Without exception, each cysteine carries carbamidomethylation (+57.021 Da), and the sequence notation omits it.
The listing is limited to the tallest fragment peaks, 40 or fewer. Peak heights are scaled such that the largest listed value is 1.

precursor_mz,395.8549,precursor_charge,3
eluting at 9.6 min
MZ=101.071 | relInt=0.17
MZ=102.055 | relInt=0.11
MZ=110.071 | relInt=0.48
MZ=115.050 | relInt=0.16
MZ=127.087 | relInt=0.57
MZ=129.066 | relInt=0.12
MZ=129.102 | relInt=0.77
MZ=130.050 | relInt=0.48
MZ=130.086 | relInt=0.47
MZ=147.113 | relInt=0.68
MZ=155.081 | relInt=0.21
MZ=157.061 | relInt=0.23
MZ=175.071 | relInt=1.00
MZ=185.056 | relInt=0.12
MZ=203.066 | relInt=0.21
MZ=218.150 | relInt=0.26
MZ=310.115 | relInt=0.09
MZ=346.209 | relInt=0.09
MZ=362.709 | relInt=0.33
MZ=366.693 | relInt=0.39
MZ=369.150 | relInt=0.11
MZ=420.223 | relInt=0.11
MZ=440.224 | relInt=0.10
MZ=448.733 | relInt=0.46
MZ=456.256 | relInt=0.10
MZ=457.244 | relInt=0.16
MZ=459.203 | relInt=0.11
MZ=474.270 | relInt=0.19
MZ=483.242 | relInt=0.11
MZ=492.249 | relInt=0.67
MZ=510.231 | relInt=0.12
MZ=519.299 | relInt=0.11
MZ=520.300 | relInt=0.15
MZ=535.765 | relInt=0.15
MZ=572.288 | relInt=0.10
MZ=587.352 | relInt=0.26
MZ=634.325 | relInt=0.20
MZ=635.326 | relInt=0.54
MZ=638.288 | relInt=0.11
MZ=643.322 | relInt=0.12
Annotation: y1 (147.113); y2 (218.150); y3 (346.209); y4 (474.270); y5 (587.352); y6^2+ (362.709); y7^2+ (420.223); y8^2+ (448.733); y9^2+ (492.249); y10^2+ (535.765); b2 (203.066); y1-H2O (129.102); y1-NH3 (130.086); y4-H2O (456.256); y4-NH3 (457.244); y8-NH3^2+ (440.224); y9-H2O^2+ (483.242); b2-H2O (185.056); a2 (175.071); internal-GDH (310.115); immonium Q (101.071); immonium H (110.071)
Proposed sequence: DSSGDHIQQAK
Probability correct: 0.99
Lower-ranked matches: -
Chemical formula: C47H76N16O20
Mass error: +0.6 ppm
Matched intensity: 64%
Bonds covered: 10 of 10
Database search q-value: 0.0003
Observed mass: 1184.543 Da

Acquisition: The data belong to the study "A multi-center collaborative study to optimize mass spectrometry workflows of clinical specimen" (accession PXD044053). Sample source (organism): Homo sapiens. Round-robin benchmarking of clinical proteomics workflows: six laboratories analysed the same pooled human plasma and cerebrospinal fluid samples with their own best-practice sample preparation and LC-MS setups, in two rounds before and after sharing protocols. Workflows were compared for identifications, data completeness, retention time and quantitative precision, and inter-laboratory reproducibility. The peptides result from digestion with trypsin. These are HCD spectra.